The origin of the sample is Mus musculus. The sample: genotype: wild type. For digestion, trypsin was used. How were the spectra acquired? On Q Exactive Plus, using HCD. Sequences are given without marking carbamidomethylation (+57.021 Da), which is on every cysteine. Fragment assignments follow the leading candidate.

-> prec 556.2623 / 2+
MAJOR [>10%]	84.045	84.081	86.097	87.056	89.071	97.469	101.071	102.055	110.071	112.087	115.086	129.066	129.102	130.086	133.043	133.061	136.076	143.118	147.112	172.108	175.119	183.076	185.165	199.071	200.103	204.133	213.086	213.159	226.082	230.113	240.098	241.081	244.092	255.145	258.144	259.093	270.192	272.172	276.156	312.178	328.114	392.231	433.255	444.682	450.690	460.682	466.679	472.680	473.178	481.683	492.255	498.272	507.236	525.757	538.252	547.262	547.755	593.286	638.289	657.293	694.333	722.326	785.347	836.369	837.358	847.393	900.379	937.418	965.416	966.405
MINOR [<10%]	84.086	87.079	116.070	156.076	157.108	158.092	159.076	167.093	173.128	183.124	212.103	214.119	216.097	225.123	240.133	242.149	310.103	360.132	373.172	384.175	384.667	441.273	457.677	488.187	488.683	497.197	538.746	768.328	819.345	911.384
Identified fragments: y1 +K (147.11) | y2 +E (276.16) | b2 +RL (270.19) | b3 +Y (433.26) | b4 +C (593.29) | b5 +E (722.33) | b6 +N (836.37) | b7 +E (965.42) | y1-H2O (129.10) | y1-NH3 (130.09) | y2-H2O (258.14) | y3-NH3 (373.17) | b6-NH3 (819.35) | a5 (694.33) | a7 (937.42) | prec-H2O++ (547.26) | prec-NH3++ (547.76) | imm. E-H2O (84.05) | imm. K-NH3 (84.08) | imm. L/I (86.10) | imm. N (87.06) | imm. E (102.06) | imm. R-NH3 (112.09) | imm. C(cam) (133.04) | imm. Y (136.08)
Suggested sequence: RLYCENEK
Confidence: high
PTMs: only the fixed ones
Molecular formula: C46H74N14O16S
Backbone bonds with an ion: 6 of 7
Protein: Isoleucine--tRNA ligase, mitochondrial (Iars2, Q8BIJ6)
Measured neutral mass: 1110.510 Da
Specificity: one end was not made by the enzyme